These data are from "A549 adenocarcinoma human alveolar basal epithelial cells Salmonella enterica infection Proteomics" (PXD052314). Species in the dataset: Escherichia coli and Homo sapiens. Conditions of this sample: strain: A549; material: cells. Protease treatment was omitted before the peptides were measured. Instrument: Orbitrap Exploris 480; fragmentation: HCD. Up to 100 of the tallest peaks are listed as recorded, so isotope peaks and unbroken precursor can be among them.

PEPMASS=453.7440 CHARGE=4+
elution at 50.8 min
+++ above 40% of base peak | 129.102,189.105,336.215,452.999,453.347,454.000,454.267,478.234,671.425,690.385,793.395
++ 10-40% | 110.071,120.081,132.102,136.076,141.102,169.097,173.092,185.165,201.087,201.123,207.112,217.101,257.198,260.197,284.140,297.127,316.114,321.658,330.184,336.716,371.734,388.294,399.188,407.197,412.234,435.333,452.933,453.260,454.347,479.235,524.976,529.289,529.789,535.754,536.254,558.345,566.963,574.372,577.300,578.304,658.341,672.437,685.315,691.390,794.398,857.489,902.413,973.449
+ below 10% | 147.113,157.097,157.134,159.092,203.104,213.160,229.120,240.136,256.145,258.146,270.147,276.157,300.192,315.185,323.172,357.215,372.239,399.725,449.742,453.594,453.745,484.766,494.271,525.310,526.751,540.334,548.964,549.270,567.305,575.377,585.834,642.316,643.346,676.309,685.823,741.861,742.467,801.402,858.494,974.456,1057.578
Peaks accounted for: y1 +I 132.102, y2 +K 260.197, y3 +K 388.294, y4 +W 574.372, y5 +P 671.425, y5^2+ 336.215, y6 +A 742.467, y6^2+ 371.734, y7 +D 857.489, y9 +AE 1057.578, y9^2+ 529.289, y10^2+ +L 585.834, y11^2+ +D 643.346, b2 +PA 169.097, b3 +T 270.147, b4 +E 399.188, b6 +KD 642.316, b6^2+ 321.658, b9^2+ +LAE 478.234, b10^2+ +D 535.754, y8-18^2+ 484.766, b10-18^2+ 526.751, a2 141.102, precursor^4+ 453.745, internal AED 316.114, internal KDL 357.215, internal PWK 412.234, internal PWKK 540.334, imm(W) 159.092, y5^2+ isotope 336.716, y6^2+ isotope 372.239, y9^2+ isotope 529.789, b10^2+ isotope 536.254, y4 isotope 575.377, y7 isotope 858.494
Top candidate: PATEKDLAEDAPWKKI (99%)
Modifications: none; Chemical formula: C82H130N20O26; Matched intensity: 30%; Cleavages seen: 13 of 15; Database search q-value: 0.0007; Source protein: Filamin-A (FLNA, P21333); Taxon: Homo sapiens; Order taken from the database: P1-A2, A8-E9